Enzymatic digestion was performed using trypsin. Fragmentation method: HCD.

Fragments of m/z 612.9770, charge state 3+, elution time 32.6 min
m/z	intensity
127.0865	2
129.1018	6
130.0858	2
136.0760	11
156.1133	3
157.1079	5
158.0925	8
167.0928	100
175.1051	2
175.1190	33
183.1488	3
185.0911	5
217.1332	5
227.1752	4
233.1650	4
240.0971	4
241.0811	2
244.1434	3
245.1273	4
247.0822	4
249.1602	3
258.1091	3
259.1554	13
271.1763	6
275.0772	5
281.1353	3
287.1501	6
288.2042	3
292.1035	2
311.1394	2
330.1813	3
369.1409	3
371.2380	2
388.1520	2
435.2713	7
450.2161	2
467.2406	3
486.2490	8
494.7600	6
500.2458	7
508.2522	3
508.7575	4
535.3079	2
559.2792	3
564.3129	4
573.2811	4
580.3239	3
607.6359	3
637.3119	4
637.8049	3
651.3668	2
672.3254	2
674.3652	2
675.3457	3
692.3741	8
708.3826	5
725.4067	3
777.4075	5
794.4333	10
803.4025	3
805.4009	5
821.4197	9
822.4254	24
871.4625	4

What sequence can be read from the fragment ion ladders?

A neutral mass of 1835.909 Da follows from the precursor at m/z 612.9770 with charge 3+.

y ions in order from the C-terminus, measured from water plus a proton (19.018):
y1 175.1190: +156.1012 = R
y2 288.2042: +113.0852 = L/I
y3 435.2713: +147.0671 = F
y4 564.3129: +129.0416 = E
y5 692.3741: +128.0612 = Q
y6 821.4197: +129.0456 = E
Last y ion to whole peptide (MH+): 1015.50 = a gap that this step does not resolve

In the b series, reading runs from the N-terminus and begins at a proton (1.007):
b 467.2406: +466.2333 = a gap that this step does not resolve
b 580.3239: +113.0833 = L/I
b 651.3668: +71.0429 = A
b 708.3826: +57.0158 = G
b 822.4254: +114.0428 = N

Across the two ladders, b 822.4254 to the complement of y 821.4197: 194.08 = H(+57.02)

So far the sequence reads <466.2333>LAGNH(cam)EQEFLR, with masses in place of the unread parts. L stands for leucine or isoleucine, which have the same mass.

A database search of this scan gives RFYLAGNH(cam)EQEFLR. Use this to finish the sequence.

Gap 466.2333 -> RFY (466.233)
Calculated mass 1835.907 Da; observed 1835.909 Da.

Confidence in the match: 90%
Peak identities: 136.0760 is Y immonium; 157.1079 is y1-H2O+; 158.0925 is y1-NH3+; 175.1190 is y1+; 240.0971 is internal EQ-H2O; 258.1091 is internal EQ; 271.1763 is y2-NH3+; 287.1501 is b2-NH3+; 288.2042 is y2+; 311.1394 is internal FY; 435.2713 is y3+; 450.2161 is b3-NH3+; 467.2406 is b3+; 500.2458 is b8-NH3++; 508.2522 is y7++; 508.7575 is b8++; 564.3129 is y4+; 573.2811 is b9++; 580.3239 is b4+; 637.3119 is b10++; 651.3668 is b5+; 674.3652 is y5-H2O+; 675.3457 is y5-NH3+; 692.3741 is y5+; 708.3826 is b6+; 794.4333 is a7+; 803.4025 is y6-H2O+; 805.4009 is b7-NH3+; 821.4197 is y6+; 822.4254 is b7+